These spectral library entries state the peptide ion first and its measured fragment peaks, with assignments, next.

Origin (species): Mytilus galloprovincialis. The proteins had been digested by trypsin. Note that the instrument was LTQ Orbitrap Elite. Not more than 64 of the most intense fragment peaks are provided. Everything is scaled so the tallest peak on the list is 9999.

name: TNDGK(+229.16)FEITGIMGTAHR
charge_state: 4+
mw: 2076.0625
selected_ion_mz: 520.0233
102.054 1017 imm E
104.053 1742 imm M
110.071 2578 imm H
120.081 7821 imm F
158.093 884 y1-NH3
159.076 770 int. TG
171.077 901
175.119 4846 y1
197.129 963 int. IT-H2O
209.103 864 int. AH
215.139 2099 int. IT
216.098 1505 b2
228.135 954
230.077 702 int. ND
230.171 8002 cleaved tag
249.123 1936 int. FE-CO
251.248 818
252.146 1191
253.241 1753
253.254 783
254.150 765 int. ITG-H2O
255.261 800
257.255 1008
257.268 1016
259.262 1062
261.268 1808
272.161 872 int. ITG
277.118 2037 int. FE
285.228 1229
295.152 2529 y2-NH3
312.178 1451 y2
313.244 1269
314.099 713 b3-NH3
330.270 1979
366.188 1025 y3-NH3
383.215 1722 y3
415.287 1990 int. GK(+229.16)
476.267 621
484.263 1471 y4
502.318 1084
523.274 851 y5-H2O
524.256 1263 y5-NH3
530.314 3315 int. DGK(+229.16)
534.362 683
541.285 9999 y5
562.354 796 int. GK(+229.16)F
587.300 2367
627.330 1378
644.356 957 int. NDGK(+229.16)
649.387 828
655.295 922 y6-NH3
663.404 794
672.326 9794 y6
677.384 994 int. DGK(+229.16)F
691.399 1855 int. GK(+229.16)FE
700.384 1522
728.377 1405 b5-NH3
745.404 666 b5
778.429 799
785.409 1146 y7
806.426 2178
842.430 3925 y8
943.480 3769 y9
1056.564 685 y10
Confidence: 99%